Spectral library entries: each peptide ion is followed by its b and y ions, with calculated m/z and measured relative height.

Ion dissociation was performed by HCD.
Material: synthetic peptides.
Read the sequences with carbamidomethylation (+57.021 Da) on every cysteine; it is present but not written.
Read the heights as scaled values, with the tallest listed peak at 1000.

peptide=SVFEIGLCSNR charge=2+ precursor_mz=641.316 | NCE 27
175.12:80 (y1)
187.11:220 (b2)
289.16:30 (y2)
334.18:110 (b3)
376.19:40 (y3)
410.21:60 (y7 2+)
463.22:260 (b4)
536.22:210 (y4)
548.27:130 (y9 2+)
633.32:50 (b6)
649.31:120 (y5)
706.33:1000 (y6)
819.41:500 (y7)
948.46:290 (y8)
1095.53:360 (y9)

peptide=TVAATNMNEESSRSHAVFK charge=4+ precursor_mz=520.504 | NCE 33
147.11:320 (y1)
197.13:70 (y3 2+)
201.12:900 (b2)
272.16:230 (b3)
294.18:710 (y2)
311.18:30 (y8 3+)
343.20:90 (b4)
393.25:180 (y3)
422.74:20 (y7 2+)
464.29:140 (y4)
509.78:300 (y9 2+)
558.29:90 (b6)
574.30:450 (y10 2+)
579.61:30 (y15 3+)
638.82:590 (y11 2+)
689.33:30 (b7)
695.84:1000 (y12 2+)
761.36:690 (y13 2+)
818.38:650 (y14 2+)
868.90:510 (y15 2+)
904.42:100 (y16 2+)
1018.54:90 (y9)
1147.59:40 (y10)

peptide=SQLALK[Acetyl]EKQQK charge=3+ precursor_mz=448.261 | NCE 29
147.11:110 (y1)
216.10:520 (b2)
275.17:40 (y2)
329.18:40 (b3)
403.23:50 (y3)
415.74:200 (y6 2+)
472.28:490 (y7 2+)
507.80:720 (y8 2+)
513.30:10 (b5)
531.32:90 (y4)
564.34:1000 (y9 2+)
628.37:20 (y10 2+)
660.37:220 (y5)
830.47:210 (y6)
943.56:100 (y7)
1014.59:50 (y8)

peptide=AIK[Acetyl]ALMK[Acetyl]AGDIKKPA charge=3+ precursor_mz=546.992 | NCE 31
185.13:330 (b2)
187.11:970 (y2)
270.18:40 (b5 2+)
278.69:190 (y5 2+)
315.20:260 (y3)
355.23:740 (b3)
426.27:160 (b4)
443.30:70 (y4)
485.29:350 (y9 2+)
539.36:90 (b5)
550.81:290 (y10 2+)
556.38:60 (y5)
607.35:550 (y11 2+)
642.87:1000 (y12 2+)
670.40:140 (b6)
727.92:1000 (y13 2+)
728.43:500 (y7)
799.47:380 (y8)
969.57:190 (y9)
1100.61:220 (y10)
1213.70:70 (y11)

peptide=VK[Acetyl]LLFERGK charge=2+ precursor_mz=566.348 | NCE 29
204.13:20 (y2)
270.18:700 (b2)
360.24:60 (y3)
383.27:270 (b3)
431.76:30 (y7 2+)
489.28:90 (y4)
496.35:40 (b4)
516.81:380 (y8 2+)
636.35:320 (y5)
749.43:500 (y6)
862.51:1000 (y7)
928.56:10 (b7)
985.58:10 (b8)
1032.62:60 (y8)

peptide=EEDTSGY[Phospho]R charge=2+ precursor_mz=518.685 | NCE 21
175.12:80 (y1)
259.09:80 (b2)
332.13:110 (y5 2+)
389.64:120 (y6 2+)
475.17:840 (y3)
562.20:1000 (y4)
663.25:310 (y5)
778.28:430 (y6)

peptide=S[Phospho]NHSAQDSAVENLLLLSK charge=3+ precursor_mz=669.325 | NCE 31
147.11:140 (y1)
234.14:490 (y2)
347.23:400 (y3)
353.12:70 (b6 2+)
410.63:70 (b7 2+)
419.11:50 (b3)
454.15:120 (b8 2+)
460.31:450 (y4)
489.67:100 (b9 2+)
514.82:60 (y9 2+)
573.40:490 (y5)
577.18:70 (b5)
603.72:60 (b11 2+)
660.75:70 (b12 2+)
686.48:220 (y6)
705.24:140 (b6)
717.29:120 (b13 2+)
800.52:530 (y7)
820.26:180 (b7)
907.29:140 (b8)
929.57:1000 (y8)
978.33:610 (b9)
1028.64:360 (y9)
1077.40:160 (b10)
1099.67:120 (y10)

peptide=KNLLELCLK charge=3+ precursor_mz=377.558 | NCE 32
147.11:470 (y1)
243.15:310 (b2)
260.20:540 (y2)
267.16:50 (y4 2+)
356.23:1000 (b3)
420.23:910 (y3)
469.31:270 (b4)
533.31:580 (y4)
598.36:110 (b5)
662.35:370 (y5)

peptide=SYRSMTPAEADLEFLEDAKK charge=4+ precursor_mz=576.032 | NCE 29
147.11:60 (y1)
275.21:40 (y2)
313.14:20 (b5 2+)
346.24:80 (y3)
352.20:40 (y6 2+)
363.67:150 (b6 2+)
407.20:30 (b3)
412.19:110 (b7 2+)
425.74:100 (y7 2+)
447.71:50 (b8 2+)
461.27:110 (y4)
490.26:30 (y8 2+)
494.24:60 (b4)
512.23:30 (b9 2+)
525.93:660 (y14 3+)
546.80:80 (y9 2+)
559.62:20 (y15 3+)
590.31:270 (y5)
604.31:90 (y10 2+)
625.28:340 (b5)
639.83:220 (y11 2+)
703.40:260 (y6)
704.35:300 (y12 2+)
726.32:880 (b6)
739.87:290 (y13 2+)
788.40:1000 (y14 2+)
838.92:40 (y15 2+)
850.47:330 (y7)
894.41:50 (b8)
979.51:170 (y8)
1092.59:80 (y9)
1207.62:70 (y10)
1278.66:60 (y11)
1407.70:40 (y12)
1478.74:20 (y13)

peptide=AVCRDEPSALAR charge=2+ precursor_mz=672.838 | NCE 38
171.11:130 (b2)
175.12:770 (y1)
246.16:110 (y2)
331.14:70 (b3)
359.24:60 (y3)
366.16:20 (b6 2+)
414.69:30 (b7 2+)
430.28:60 (y4)
458.20:60 (b8 2+)
487.24:90 (b4)
493.72:60 (b9 2+)
507.77:70 (y9 2+)
517.31:60 (y5)
550.26:10 (b10 2+)
587.79:60 (y10 2+)
602.27:320 (b5)
614.36:1000 (y6)
637.32:40 (y11 2+)
731.31:380 (b6)
743.40:400 (y7)
828.37:10 (b7)
858.43:340 (y8)
915.40:90 (b8)
986.44:340 (b9)
1099.52:140 (b10)
1170.56:120 (b11)

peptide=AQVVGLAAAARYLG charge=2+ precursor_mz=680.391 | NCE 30
200.10:1000 (b2)
299.17:760 (b3)
398.24:120 (b4)
455.26:30 (b5)
504.80:50 (b11 2+)
508.29:70 (y4)
568.35:50 (b6)
579.32:140 (y5)
639.38:50 (b7)
650.36:170 (y6)
721.40:450 (y7)
781.46:30 (b9)
792.44:490 (y8)
905.52:160 (y9)
962.54:900 (y10)
1061.61:560 (y11)
1160.68:240 (y12)
1171.66:50 (b12)

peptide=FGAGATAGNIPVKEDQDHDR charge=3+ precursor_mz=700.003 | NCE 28
175.12:80 (y1)
205.10:490 (b2)
276.13:200 (b3)
333.16:90 (b4)
404.19:120 (b5)
427.20:130 (y3)
505.24:20 (b6)
521.73:40 (y8 2+)
542.23:10 (y4)
576.28:20 (b7)
619.79:310 (y10 2+)
633.30:10 (b8)
657.35:10 (b14 2+)
670.29:70 (y5)
676.33:50 (y11 2+)
733.36:40 (y12 2+)
761.87:460 (y13 2+)
785.32:50 (y6)
797.38:510 (y14 2+)
847.91:1000 (y15 2+)
860.43:30 (b10)
883.43:290 (y16 2+)
911.94:720 (y17 2+)
914.36:70 (y7)
947.46:320 (y18 2+)
962.45:10 (b19 2+)
975.97:420 (y19 2+)
1042.45:50 (y8)
1141.52:10 (y9)
1238.58:250 (y10)